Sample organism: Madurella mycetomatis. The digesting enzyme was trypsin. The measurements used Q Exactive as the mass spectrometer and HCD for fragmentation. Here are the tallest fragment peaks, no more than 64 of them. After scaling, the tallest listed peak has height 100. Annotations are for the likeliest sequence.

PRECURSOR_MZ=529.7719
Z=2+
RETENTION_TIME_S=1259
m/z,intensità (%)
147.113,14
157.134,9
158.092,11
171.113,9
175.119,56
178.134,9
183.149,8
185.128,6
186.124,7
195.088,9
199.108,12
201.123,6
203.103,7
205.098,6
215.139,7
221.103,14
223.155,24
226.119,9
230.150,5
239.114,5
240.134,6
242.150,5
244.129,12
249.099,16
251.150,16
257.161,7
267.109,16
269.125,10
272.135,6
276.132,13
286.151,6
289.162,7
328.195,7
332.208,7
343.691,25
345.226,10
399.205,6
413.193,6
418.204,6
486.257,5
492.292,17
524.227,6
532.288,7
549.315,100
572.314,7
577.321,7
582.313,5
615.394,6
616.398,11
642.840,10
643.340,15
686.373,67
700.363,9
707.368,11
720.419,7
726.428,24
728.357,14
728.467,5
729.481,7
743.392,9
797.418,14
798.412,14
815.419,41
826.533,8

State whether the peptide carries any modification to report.
No.

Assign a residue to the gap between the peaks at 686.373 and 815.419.
For a gap of 129.046, the match is glutamate (E), with residue mass 129.043.

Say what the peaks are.
175.119: y1 +R, 345.226: y3 +AV, 492.292: y4 +F, 549.315: y5 +G, 686.373: y6 +H, 343.691: y6^2+, 815.419: y7 +E, 486.257: y9^2+ +GV, 244.129: b3 +SGV, 158.092: y1-NH3, 257.161: y2-NH3, 328.195: y3-NH3, 532.288: y5-NH3, 399.205: y7-H2O^2+, 226.119: b3-H2O, 171.113: internal AV, 195.088: internal HG, 205.098: internal GF, 239.114: internal EH-CO, 249.099: internal EH-H2O, 267.109: internal EH, 276.132: internal GFA, 413.193: internal HGFA

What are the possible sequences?
SGVEHGFAVR
Confidence: almost certain

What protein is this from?
Protein AIM2 (MMYC01_200887, A0A175WG84), residues 202 to 211.

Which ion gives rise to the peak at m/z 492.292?
The peak at m/z 492.292 is the ion y4, which here means the last 4 residues (FAVR), charge 1+.

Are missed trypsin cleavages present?
Zero missed sites.